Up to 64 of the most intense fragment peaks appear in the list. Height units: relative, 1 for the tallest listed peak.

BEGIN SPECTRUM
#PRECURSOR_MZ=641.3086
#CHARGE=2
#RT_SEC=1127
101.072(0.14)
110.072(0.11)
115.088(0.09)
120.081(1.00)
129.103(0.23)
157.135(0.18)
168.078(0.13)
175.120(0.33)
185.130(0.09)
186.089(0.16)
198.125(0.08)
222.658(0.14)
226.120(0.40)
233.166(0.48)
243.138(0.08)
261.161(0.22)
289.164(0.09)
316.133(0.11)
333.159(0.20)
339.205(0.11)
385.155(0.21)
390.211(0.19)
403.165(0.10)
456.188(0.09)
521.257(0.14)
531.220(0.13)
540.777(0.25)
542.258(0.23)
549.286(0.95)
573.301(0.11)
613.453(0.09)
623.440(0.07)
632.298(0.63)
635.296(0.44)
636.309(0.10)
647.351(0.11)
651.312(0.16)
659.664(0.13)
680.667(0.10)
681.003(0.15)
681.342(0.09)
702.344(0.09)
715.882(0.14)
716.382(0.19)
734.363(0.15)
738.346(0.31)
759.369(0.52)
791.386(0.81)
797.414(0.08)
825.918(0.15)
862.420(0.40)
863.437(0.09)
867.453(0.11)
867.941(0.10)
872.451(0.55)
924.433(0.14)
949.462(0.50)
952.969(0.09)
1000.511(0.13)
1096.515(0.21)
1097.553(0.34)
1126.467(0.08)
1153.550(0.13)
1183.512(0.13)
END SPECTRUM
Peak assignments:
175.120 y1 +R
289.164 y3 +GG
390.211 y4 +T
521.257 y5 +M
635.296 y6 +N
734.363 y7 +V
791.386 y8 +G
862.420 y9 +A
949.462 y10 +S
1096.515 y11 +F
1153.550 y12 +G
186.089 b2 +QG
333.159 b3 +F
168.078 b2-H2O
316.133 b3-NH3
403.165 b4-NH3
531.220 b6-NH3
101.072 a1
632.298 precursor-H2O++
120.081 immonium F
Proposed peptide: QGFSAGVNMTGGR, probability 99%
Modified residues: none
Elemental formula: C52H84N18O18S
Explained intensity: 42%
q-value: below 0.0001
Order not shown by the fragments: none
Probably co-isolated: ALPQLGETAPER (2+), giving b2 185.130, y5 573.301, y6 702.344, y7 759.369, y8 872.451, y9 1000.511

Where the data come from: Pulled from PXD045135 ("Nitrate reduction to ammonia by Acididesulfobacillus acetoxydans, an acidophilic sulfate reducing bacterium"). The sample material stems from Acididesulfobacillus acetoxydans. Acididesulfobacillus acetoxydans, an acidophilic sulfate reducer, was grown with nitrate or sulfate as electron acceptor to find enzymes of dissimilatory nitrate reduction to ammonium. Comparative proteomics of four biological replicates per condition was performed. Sample details: strain: DSM 29876; material: cells; medium: anoxic basal medium with glycerol and yeast extract; time: mid-exponential phase; treatment: nitrate as electron acceptor (20 mM nitrate). The enzyme used for digestion was trypsin. Fragmentation by HCD; spectra measured on Orbitrap Exploris 480.